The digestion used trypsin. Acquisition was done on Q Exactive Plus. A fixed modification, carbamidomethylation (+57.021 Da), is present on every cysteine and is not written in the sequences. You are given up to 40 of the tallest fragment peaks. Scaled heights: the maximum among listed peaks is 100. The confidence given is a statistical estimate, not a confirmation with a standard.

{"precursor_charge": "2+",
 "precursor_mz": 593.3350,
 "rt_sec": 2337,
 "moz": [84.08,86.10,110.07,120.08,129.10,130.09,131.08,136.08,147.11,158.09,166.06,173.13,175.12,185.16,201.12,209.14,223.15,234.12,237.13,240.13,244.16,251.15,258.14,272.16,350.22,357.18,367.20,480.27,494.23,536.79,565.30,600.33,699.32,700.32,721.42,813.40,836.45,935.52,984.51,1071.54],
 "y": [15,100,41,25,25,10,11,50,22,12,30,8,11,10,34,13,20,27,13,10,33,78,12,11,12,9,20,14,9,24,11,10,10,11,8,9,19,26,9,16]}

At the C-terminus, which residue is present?
Lysine, K.

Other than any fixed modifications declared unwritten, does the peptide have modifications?
No, there is none to report.

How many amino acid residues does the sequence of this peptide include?
The peptide is 11 residues long.

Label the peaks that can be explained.
- 147.11: y1 +K
- 367.20: y3 +GY
- 721.42: y7
- 836.45: y8 +D
- 935.52: y9 +V
- 536.79: y10++ +H
- 251.15: b2 +LH
- 350.22: b3 +V
- 129.10: y1-H2O
- 130.09: y1-NH3
- 223.15: a2
- 209.14: HV-CO internal
- 237.13: HV internal
- 357.18: DGAI internal
- 84.08: imm(K-NH3)
- 86.10: imm(L/I)
- 110.07: imm(H)
- 136.08: imm(Y)

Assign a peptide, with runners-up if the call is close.
1. LHVDGAILGYK | confident

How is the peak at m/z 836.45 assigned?
For m/z 836.45, the assignment is y8: the last 8 residues (DGAILGYK), charge 1+.

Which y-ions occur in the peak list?
y1, y3, y7, y8, y9 and y10.